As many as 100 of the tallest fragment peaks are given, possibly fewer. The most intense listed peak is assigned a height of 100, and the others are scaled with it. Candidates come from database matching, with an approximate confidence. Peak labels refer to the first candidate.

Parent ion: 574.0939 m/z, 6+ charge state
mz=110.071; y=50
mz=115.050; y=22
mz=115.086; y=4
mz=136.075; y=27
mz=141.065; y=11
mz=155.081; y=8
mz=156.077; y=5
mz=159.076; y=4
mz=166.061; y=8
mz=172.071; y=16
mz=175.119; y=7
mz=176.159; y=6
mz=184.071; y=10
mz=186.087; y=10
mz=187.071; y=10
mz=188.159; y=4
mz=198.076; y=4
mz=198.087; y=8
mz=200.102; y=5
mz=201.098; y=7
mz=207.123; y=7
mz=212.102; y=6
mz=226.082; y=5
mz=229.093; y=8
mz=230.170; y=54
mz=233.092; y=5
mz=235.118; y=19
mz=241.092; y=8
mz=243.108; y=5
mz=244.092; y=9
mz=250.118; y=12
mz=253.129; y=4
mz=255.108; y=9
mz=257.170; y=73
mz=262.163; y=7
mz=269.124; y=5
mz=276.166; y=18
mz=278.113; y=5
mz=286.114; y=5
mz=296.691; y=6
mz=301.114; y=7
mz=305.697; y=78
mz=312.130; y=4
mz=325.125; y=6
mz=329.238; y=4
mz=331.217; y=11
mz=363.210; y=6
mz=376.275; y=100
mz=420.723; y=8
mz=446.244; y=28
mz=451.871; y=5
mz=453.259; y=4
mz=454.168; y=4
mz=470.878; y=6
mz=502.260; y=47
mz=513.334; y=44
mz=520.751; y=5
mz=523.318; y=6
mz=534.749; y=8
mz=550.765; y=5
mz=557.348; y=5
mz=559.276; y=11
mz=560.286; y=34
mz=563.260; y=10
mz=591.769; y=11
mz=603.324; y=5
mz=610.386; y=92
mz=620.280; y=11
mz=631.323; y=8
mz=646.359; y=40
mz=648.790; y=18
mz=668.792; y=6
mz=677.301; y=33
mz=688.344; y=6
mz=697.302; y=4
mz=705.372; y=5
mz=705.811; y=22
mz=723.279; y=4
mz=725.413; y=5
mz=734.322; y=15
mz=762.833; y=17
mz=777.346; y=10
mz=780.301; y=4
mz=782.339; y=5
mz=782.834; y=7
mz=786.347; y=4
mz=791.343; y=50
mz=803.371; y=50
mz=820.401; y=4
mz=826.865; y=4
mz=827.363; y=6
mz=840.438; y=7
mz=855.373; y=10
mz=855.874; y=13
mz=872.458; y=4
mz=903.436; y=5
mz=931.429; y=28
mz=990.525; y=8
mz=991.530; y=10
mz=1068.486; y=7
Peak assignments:
376.275 → y1
513.334 → y2
257.170 → y2++
610.386 → y3
305.697 → y3++
725.413 → y4
363.210 → y4++
840.438 → y5
420.723 → y5++
502.260 → y6++
559.276 → y7++
331.217 → b1
446.244 → b2
560.286 → b3
631.323 → b4
688.344 → b5
803.371 → b6
931.429 → b7
1068.486 → b8
534.749 → b8++
563.260 → b9++
591.769 → b10++
620.280 → b11++
648.790 → b12++
677.301 → b13++
705.811 → b14++
734.322 → b15++
762.833 → b16++
791.343 → b17++
826.865 → b18++
855.373 → b19++
550.765 → y7-NH3++
786.347 → b6-NH3
668.792 → b13-NH3++
697.302 → b14-NH3++
782.339 → b17-H2O++
782.834 → b17-NH3++
603.324 → a4
903.436 → a7
115.050 → internal GG
159.076 → internal GE-CO
172.071 → internal GGG
186.087 → internal NA
187.071 → internal GE
200.102 → internal AGA
207.123 → internal PH-CO
229.093 → internal GGGG
235.118 → internal PH
243.108 → internal NAG
244.092 → internal DQ
250.118 → internal NY-CO
278.113 → internal NY
301.114 → internal DNA
110.071 → imm H
136.075 → imm Y
230.170 → intact tag
827.363 → b18++ isotope
855.874 → b19++ isotope
Possible sequences:
1) [+229.1629]-TDNAGDQHGGGGGGGGGAGAAGGGGGGENYDDPHK[+229.1629] (0.99)
Chemical formula: C132[13C]8H209N45[15N]2O55 | Cleavages seen: 26 of 34 | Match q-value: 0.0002 | Source protein: Heterogeneous nuclear ribonucleoprotein L (HNRNPL, P14866) | Order not fixed by the main ion series: A20-E28

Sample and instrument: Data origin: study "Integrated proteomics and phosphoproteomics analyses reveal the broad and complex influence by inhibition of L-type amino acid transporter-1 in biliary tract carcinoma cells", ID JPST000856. Sample: Homo sapiens. Conditions of this sample: strain: KKU-213; material: biliary tract cancer cells; extract: whole proteome. Proteins were digested with trypsin. What were the spectra measured on? Q Exactive.